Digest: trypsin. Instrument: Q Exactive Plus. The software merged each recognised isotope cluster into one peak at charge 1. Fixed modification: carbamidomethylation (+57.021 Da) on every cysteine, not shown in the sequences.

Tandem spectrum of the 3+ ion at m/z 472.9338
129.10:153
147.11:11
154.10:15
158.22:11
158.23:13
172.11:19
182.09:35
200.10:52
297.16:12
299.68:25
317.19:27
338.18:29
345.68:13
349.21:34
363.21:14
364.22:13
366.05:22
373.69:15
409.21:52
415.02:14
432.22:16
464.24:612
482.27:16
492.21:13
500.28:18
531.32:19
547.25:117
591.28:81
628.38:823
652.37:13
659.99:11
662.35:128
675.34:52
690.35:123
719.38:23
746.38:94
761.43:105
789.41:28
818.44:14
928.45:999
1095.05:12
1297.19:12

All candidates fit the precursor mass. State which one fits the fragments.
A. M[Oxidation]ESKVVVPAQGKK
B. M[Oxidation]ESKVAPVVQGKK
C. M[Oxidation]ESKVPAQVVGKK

(A)
A count of matched b and y ions gives 9 for A, 3 for B and 3 for C.

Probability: 0.99
Identified fragments:
mz,ion
147.11,y1
531.32,y5
628.38,y6
364.22,y7²⁺
492.21,b4
591.28,b5
690.35,b6
345.68,b6²⁺
789.41,b7
129.10,y1-H2O
662.35,a6
761.43,a7
297.16,PAQ internal
482.27,PAQGK internal